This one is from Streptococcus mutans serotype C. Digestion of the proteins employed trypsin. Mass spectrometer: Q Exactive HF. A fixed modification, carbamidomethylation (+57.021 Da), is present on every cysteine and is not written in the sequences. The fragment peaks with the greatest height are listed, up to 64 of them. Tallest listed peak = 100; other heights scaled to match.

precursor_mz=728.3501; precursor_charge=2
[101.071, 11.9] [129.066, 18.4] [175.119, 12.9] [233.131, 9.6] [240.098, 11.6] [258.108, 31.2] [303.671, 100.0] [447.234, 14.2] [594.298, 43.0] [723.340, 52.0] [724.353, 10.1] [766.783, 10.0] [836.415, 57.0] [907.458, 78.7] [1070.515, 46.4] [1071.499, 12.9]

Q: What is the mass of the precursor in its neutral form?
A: First m/z − 1.00728, then × 2: 1454.686 Da.

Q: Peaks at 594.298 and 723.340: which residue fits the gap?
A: The spacing comes out at 129.042. That corresponds to glutamate (E), residue mass 129.043.

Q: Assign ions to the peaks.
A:
101.07 a2
129.07 b2
175.12 y1
240.10 b3-H2O
258.11 b3
447.23 y4
594.30 y5
723.34 y6
907.46 y8
1070.52 y9

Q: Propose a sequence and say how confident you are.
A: AGEQYALEFGSQR (confidence 0.99)

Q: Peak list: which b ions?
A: b2 and b3.

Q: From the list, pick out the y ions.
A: y1, y4, y5, y6, y8 and y9.

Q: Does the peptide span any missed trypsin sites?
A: None were missed.

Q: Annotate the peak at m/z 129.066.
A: The peak at m/z 129.066 is b2: the first 2 residues (AG), charge 1+.